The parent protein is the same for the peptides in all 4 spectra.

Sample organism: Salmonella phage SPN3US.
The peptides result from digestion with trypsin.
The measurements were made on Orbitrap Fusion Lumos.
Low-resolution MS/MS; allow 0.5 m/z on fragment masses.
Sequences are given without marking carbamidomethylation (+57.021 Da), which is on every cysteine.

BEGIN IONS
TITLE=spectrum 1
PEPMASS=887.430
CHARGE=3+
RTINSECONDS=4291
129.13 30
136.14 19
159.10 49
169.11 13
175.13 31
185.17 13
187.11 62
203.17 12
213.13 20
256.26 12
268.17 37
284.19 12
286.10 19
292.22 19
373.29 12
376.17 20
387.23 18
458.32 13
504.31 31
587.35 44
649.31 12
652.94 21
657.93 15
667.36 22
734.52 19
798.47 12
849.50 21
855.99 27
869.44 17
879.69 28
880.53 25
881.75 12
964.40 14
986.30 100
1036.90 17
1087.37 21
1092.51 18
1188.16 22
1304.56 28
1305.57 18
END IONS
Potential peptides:
- VSVSDTTPDYKYPDKDFDEGLLR (almost certain, 99%)
Peak labels:
* 136.14 = immonium Y
* 159.10 = a2
* 169.11 = b2-H2O
* 175.13 = y1
* 187.11 = b2
* 268.17 = b3-H2O
* 286.10 = b3
* 373.29 = b4
* 458.32 = y4
* 587.35 = y5
* 652.94 = y11^2
* 657.93 = y16^3
* 734.52 = y12^2
* 798.47 = y13^2
* 849.50 = y7
* 964.40 = y8
* 986.30 = y16^2
* 1087.37 = y18^2
* 1092.51 = y9
* 1188.16 = y20^2
* 1304.56 = y11
* 1305.57 = y11 13C

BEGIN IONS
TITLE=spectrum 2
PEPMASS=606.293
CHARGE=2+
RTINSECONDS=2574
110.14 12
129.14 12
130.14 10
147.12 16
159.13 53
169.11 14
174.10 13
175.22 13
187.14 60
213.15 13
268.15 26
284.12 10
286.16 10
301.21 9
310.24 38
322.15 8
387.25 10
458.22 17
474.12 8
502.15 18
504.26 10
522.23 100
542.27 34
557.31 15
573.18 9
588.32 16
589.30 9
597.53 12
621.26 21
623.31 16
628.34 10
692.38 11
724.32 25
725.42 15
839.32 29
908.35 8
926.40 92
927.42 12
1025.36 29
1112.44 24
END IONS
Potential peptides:
- VSVSDTTPDYK (almost certain, 99%)
Peak labels:
* 129.14 = y1-H2O
* 147.12 = y1
* 159.13 = a2
* 169.11 = b2-H2O
* 187.14 = b2
* 268.15 = b3-H2O
* 286.16 = b3
* 310.24 = y2
* 504.26 = y4-H2O or y9-H2O^2
* 522.23 = y4
* 589.30 = b6
* 597.53 = parent-H2O^2
* 623.31 = y5
* 724.32 = y6
* 839.32 = y7
* 908.35 = y8-H2O
* 926.40 = y8
* 927.42 = y8 13C
* 1025.36 = y9
* 1112.44 = y10

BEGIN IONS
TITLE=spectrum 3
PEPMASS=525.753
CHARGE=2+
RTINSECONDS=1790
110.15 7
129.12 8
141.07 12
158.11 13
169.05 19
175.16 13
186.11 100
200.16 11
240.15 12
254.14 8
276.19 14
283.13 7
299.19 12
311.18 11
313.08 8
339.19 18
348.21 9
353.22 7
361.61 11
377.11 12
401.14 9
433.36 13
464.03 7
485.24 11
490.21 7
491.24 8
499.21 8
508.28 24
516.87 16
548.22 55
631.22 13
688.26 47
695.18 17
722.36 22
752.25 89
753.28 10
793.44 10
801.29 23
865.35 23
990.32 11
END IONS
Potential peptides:
- ANLGM[+15.9949]GNTTR (almost certain, 99%)
Peak labels:
* 158.11 = a2 or y1-NH3
* 169.05 = b2-NH3
* 175.16 = y1
* 186.11 = b2
* 276.19 = y2
* 299.19 = b3
* 339.19 = b4-NH3
* 348.21 = y6^2
* 377.11 = y3
* 433.36 = y8^2
* 485.24 = b5-H2O
* 490.21 = y9^2
* 491.24 = y4
* 516.87 = parent-H2O^2
* 548.22 = y5
* 695.18 = y6
* 752.25 = y7
* 753.28 = y7 13C
* 865.35 = y8

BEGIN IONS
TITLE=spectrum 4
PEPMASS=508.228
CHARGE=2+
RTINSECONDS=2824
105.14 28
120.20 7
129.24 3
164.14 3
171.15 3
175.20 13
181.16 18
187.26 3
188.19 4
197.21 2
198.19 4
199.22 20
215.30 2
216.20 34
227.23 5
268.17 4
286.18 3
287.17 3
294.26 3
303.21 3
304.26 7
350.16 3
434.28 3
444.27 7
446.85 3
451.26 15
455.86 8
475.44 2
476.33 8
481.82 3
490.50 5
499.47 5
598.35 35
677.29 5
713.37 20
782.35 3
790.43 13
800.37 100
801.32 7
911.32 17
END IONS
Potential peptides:
- SQSDFFER (almost certain, 99%)
Peak labels:
* 120.20 = immonium F
* 175.20 = y1
* 188.19 = a2
* 198.19 = b2-H2O
* 199.22 = b2-NH3
* 216.20 = b2
* 303.21 = b3
* 304.26 = y2
* 434.28 = y3-NH3
* 451.26 = y3
* 455.86 = y7-H2O^2
* 598.35 = y4
* 713.37 = y5
* 782.35 = y6-H2O
* 800.37 = y6
* 801.32 = y6 13C

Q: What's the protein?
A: Putative virion structural protein 8 (SPN3US_0081, G5DEH4).

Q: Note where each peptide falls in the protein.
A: SQSDFFER (166-173), ANLGMGNTTR (398-407), VSVSDTTPDYK (584-594), VSVSDTTPDYKYPDKDFDEGLLR (584-606).

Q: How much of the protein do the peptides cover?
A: They account for 41 of the protein's 913 residues (4%).